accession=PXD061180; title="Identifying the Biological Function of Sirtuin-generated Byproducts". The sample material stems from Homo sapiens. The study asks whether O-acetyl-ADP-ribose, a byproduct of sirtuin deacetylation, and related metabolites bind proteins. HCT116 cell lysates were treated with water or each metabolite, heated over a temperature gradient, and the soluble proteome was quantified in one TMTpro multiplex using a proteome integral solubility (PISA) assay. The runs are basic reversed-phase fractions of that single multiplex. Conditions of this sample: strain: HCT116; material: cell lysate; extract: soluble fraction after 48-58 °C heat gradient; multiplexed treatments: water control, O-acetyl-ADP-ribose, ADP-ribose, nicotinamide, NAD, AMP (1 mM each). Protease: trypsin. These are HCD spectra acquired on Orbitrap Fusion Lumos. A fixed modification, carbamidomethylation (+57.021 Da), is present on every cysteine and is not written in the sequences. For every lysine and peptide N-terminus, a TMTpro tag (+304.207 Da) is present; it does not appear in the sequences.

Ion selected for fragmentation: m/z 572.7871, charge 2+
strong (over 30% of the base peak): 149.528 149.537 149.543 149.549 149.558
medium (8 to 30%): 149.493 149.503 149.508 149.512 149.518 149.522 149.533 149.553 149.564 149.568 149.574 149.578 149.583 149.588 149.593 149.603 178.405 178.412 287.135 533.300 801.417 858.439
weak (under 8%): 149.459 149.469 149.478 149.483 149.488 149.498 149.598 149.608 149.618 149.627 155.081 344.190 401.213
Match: GGGGPGGGGPGGG
ID confidence: moderate
Runners-up: none close
Matched peaks: 287.135 is y4, 533.300 is b4, 801.417 is b8, 858.439 is b9